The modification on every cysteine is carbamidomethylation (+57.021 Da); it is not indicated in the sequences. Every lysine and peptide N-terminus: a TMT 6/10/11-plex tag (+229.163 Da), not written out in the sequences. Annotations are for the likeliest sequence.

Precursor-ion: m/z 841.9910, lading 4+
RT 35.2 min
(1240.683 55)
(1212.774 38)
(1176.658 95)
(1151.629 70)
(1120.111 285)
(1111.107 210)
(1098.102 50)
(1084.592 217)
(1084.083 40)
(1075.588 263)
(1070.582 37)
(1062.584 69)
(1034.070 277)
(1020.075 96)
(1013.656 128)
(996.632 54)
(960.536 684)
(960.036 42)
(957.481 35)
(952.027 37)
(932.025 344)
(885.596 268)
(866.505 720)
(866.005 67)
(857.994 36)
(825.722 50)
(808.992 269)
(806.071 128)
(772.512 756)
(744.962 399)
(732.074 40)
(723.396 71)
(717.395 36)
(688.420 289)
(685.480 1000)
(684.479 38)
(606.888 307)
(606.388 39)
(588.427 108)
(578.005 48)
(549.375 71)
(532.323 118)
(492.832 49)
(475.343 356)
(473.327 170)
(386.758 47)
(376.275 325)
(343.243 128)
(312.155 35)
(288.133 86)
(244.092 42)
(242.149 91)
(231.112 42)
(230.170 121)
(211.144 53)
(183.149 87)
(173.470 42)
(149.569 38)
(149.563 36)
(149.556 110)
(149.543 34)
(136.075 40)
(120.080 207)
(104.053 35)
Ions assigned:
104.053  M immonium
120.080  F immonium
136.075  Y immonium
183.149  internal PI-CO
211.144  internal PI
230.170  whole tag
242.149  internal IQ
244.092  internal QD
343.243  y4++
376.275  y1
386.758  y5++
475.343  y2
492.832  b5++
549.375  b6++
588.427  y3
606.888  b7++
685.480  y4
688.420  b8++
744.962  b9++
772.512  y5
808.992  b10++
857.994  b11-NH3++
866.505  b11++
885.596  y6
932.025  b12++
952.027  b13-NH3++
960.536  b13++
996.632  y7-NH3
1013.656  y7
1034.070  b14++
1075.588  b15-H2O++
1084.592  b15++
1111.107  b16-H2O++
1120.111  b16++
1176.658  b17++
1212.774  b7
1240.683  b18++
Top candidate: GLINKLDYIQDMGFTAIQISPIVK (confidence 99%)
Modifications: only the fixed ones; Calculated monoisotopic mass: 3363.9449 Da; Mass error: -3.0 ppm; Intensity explained: 84%; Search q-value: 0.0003; From protein: alpha-amylase (CTHT_0020660, G0S3D9); Protein positions: 64-87; Taxon: Chaetomium thermophilum; Precursor neutral mass: 3363.935 Da

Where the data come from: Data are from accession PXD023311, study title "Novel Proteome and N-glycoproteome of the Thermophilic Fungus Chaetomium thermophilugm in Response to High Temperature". Organism: Thermochaetoides thermophila. Sample details: strain: CGMCC 3.17990; material: mycelium; medium: CCM medium; time: 3 days growth; temperature: 30, 50 and 55 °C mixed in one TMT set; fraction: 13. The peptides come from proteins digested with trypsin. Acquired on Q Exactive Plus with HCD.